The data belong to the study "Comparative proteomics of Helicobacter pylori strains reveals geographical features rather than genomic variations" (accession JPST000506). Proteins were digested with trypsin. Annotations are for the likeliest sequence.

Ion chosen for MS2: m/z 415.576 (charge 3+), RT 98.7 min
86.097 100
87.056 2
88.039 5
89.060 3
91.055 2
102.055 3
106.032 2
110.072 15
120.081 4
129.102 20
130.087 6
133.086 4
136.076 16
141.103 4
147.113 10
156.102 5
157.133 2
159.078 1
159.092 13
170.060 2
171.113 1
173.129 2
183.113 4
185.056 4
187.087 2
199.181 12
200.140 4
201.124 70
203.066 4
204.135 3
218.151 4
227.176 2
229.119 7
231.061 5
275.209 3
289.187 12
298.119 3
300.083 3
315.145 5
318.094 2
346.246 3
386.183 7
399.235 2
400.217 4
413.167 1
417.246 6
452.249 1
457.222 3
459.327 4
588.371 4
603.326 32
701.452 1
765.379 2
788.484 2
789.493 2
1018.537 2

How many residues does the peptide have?
11 residues in total.

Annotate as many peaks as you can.
imm(L/I) (86.097), imm(D) (88.039), imm(E) (102.055), y1-H2O (129.102), y1-NH3 (130.087), y1 (147.113), a2 (199.181), b2 (227.176), y2 (275.209), internal DDS-H2O (300.083), internal DDS (318.094), y3 (346.246), b4 (457.222), y4 (459.327), y5 (588.371), y6 (701.452), y7 (788.484), y7 iso1 (789.493), y9 (1018.537)

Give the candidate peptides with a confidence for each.
IIDDSLELAKK [secure, 99%]

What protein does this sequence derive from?
L-glutamate gamma-semialdehyde dehydrogenase (F7218_02085, A0A7K1NZN3, Helicobacter pylori), residues 4 to 14; the same sequence is also encoded elsewhere (other genes: 32).

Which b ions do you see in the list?
b2 and b4.

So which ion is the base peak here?
The ion imm(L/I) accounts for m/z 86.097: the immonium ion of leucine or isoleucine.